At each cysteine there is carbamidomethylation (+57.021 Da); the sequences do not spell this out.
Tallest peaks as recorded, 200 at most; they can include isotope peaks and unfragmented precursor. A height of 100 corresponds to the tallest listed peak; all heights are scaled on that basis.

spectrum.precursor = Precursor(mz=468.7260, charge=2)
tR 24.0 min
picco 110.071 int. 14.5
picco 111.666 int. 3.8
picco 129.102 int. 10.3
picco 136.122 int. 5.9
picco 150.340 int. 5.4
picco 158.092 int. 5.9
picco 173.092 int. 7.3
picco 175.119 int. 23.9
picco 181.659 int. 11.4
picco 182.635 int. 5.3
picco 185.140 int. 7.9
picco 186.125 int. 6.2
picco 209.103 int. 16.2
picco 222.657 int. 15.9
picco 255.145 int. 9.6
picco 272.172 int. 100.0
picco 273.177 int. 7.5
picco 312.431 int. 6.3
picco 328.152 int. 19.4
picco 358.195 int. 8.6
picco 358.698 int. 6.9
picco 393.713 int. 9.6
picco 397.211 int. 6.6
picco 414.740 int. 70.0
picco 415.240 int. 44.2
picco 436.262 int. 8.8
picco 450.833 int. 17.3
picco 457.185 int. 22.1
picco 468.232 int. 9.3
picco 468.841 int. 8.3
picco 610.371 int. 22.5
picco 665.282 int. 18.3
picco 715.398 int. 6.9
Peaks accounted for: [(175.119, "y1"), (272.172, "y2"), (209.103, "b2"), (665.282, "b6"), (158.092, "y1-NH3"), (255.145, "y2-NH3"), (328.152, "b3-H2O"), (457.185, "int(HGFD)"), (110.071, "immonium H"), (273.177, "y2 M+1")]
Ranking:
  HAHGFDPR, 0.90
Matched intensity: 44% | Residues the ladder does not order: H1-A2, H3-D6

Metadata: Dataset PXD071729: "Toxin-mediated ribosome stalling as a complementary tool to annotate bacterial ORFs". The analysed material came from Mycobacterium tuberculosis H37Rv. Proteolysis was carried out with trypsin. Analysis was carried out on Orbitrap Eclipse.